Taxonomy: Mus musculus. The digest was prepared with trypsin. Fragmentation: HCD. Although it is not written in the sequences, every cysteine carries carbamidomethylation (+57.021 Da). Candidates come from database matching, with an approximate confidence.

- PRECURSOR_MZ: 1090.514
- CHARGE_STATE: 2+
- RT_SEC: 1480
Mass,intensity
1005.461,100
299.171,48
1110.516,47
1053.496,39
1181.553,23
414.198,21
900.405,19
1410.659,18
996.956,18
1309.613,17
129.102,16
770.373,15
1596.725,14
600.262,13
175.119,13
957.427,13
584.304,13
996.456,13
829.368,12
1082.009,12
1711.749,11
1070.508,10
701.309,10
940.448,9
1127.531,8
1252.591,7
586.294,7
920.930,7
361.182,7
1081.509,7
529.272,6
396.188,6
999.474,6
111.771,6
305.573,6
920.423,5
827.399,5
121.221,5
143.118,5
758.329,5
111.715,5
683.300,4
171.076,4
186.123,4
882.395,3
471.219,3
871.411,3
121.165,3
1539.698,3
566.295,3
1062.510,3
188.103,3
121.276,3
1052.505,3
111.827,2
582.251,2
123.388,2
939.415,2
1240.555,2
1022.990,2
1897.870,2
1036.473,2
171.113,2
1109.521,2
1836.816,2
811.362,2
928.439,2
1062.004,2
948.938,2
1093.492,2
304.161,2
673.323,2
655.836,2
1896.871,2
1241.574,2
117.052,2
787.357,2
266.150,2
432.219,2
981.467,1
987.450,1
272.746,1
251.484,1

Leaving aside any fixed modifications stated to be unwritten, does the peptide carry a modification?
Yes. What should be reported: oxidation on P3, oxidation on P14 and oxidation on P15.

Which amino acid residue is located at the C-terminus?
R (arginine).

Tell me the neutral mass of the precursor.
Take the m/z, subtract 1.00728, multiply what remains by 2, and you get 2179.013 Da.

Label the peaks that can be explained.
175.119: y1 +R
304.161: y2 +E
361.182: y3 +G
432.219: y4 +A
529.272: y5 +P
586.294: y6 +G
673.323: y7 +S
827.399: y9 +GP
940.448: y10 +P[+15.9949]
1053.496: y11 +P[+15.9949]
1110.516: y12 +G
1181.553: y13 +A
1252.591: y14 +A
1309.613: y15 +G
1539.698: y17 +ET
1596.725: y18 +G
1711.749: y19 +D
920.423: y20^2+ +K
1896.871: y21 +G
948.938: y21^2+
1005.461: y22^2+ +P[+15.9949]
1062.004: y23^2+ +L
171.113: b2 +GL
584.304: b6
770.373: b8 +GE
871.411: b9 +T
928.439: b10 +G
999.474: b11 +A
1070.508: b12 +A
1127.531: b13 +G
1410.659: b16 +P[+15.9949]P[+15.9949]G
1036.473: y11-17
1093.492: y12-17
996.456: y22-18^2+
996.956: y22-17^2+
266.150: b3-18
566.295: b6-18
981.467: b11-18
1052.505: b12-18
1109.521: b13-18
143.118: a2
1081.509: p-18^2+
1082.009: p-17^2+
171.076: int(P[+15.9949]G)
186.123: int(GK)
299.171: int(P[+15.9949]GK)
414.198: int(P[+15.9949]GKD)
471.219: int(P[+15.9949]GKDG)
600.262: int(P[+15.9949]GKDGE)
920.930: y20^2+ isotope
1062.510: y23^2+ isotope
1897.870: y21 isotope

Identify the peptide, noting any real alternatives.
GLP[+15.9949]GKDGETGAAGP[+15.9949]P[+15.9949]GPSGPAGER, fairly confident, 90%

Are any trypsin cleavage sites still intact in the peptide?
The enzyme failed to cut after K5, giving a count of 1.